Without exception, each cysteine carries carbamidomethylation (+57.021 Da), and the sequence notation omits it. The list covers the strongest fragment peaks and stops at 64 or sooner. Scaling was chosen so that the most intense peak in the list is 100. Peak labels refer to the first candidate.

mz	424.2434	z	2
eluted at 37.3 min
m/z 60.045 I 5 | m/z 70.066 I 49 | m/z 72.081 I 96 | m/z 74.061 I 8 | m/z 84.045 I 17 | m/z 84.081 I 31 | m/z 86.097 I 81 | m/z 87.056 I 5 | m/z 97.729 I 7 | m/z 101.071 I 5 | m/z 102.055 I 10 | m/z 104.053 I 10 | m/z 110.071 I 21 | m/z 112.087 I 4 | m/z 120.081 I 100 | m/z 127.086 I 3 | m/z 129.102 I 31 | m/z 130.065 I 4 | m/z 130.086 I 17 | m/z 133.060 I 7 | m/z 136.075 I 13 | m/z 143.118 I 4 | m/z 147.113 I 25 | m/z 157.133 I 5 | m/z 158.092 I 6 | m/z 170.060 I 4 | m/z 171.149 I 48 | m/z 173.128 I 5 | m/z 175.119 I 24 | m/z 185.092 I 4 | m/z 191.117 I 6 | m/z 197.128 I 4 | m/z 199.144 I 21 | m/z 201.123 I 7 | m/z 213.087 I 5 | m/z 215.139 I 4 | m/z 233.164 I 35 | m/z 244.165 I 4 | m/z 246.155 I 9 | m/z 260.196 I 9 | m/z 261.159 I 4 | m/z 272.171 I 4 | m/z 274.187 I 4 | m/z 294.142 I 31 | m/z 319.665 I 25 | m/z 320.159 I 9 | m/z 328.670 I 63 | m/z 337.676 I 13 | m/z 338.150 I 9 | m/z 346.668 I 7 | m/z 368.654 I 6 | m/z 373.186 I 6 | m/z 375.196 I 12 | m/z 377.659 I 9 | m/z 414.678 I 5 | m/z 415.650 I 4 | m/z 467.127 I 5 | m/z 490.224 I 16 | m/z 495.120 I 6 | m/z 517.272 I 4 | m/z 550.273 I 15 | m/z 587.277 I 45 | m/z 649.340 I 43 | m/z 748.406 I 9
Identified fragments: {"175.119": "y1", "550.273": "y4", "649.340": "y5", "748.406": "y6", "199.144": "b2", "158.092": "y1-NH3", "171.149": "a2", "72.081": "Imm-V", "87.056": "Imm-N", "112.087": "Imm-R-NH3", "120.081": "Imm-F"}
Potential peptides: {"VVVNNFR": "good"}
PTMs: none; Precursor error: +1.3 ppm; Share of listed intensity explained: 34%; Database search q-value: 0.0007; From protein: Melanoma-associated antigen E1 (Magee1, Q6PCZ4); Location: 666-672; Neutral mass: 846.472 Da

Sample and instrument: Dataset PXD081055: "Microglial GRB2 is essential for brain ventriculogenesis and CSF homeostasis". The material is from Mus musculus. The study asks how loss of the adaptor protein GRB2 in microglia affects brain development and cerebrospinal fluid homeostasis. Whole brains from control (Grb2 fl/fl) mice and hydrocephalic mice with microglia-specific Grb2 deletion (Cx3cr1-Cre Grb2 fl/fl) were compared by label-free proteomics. Sample conditions: material: whole brain; genotype: microglia-specific Grb2 knockout (Cx3cr1-Cre Grb2 fl/fl); health: hydrocephalus. Digestion protease: trypsin. Note that the data were acquired on Q Exactive Plus with HCD fragmentation.